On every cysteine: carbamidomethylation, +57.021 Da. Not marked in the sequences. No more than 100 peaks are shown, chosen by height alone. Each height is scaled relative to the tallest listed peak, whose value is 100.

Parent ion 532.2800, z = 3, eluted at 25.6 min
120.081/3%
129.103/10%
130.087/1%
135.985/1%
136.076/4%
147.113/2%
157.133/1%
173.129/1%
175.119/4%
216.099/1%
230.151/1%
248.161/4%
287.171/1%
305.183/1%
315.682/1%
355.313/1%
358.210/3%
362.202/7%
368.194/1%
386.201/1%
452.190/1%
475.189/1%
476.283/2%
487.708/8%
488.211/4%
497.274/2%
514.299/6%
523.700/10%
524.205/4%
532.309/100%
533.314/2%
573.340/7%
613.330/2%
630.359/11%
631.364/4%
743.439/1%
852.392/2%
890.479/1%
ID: FKQM(+15.99)TEAIGPSTIR
ID confidence: highly likely
Mods: oxidation on M4
Elemental formula: C69H115N19O22S
Calculated monoisotopic mass: 1593.8185 Da
Intensity explained: 18%
Bond coverage: 5 of 13
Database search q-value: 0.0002
From protein: Major vault protein (MVP, Q14764)
Residues: 795-808
Neutral mass: 1593.818 Da
Stretches of unproven order: F1-A7, S11-I13
Labelled peaks:
y1 175.119
y4 476.283
y5 573.340
y5++ 287.171
y6 630.359
y6++ 315.682
y7 743.439
b7 852.392
y6-NH3 613.330
imm(F) 120.081
y6 isotope 631.364

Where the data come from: The sample comes from Homo sapiens. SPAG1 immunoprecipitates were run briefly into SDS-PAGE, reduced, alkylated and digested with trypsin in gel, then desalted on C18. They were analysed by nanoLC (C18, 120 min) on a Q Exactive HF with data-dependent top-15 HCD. Proteins were subjected to digestion with trypsin. Which instrument and fragmentation? Q Exactive HF and HCD.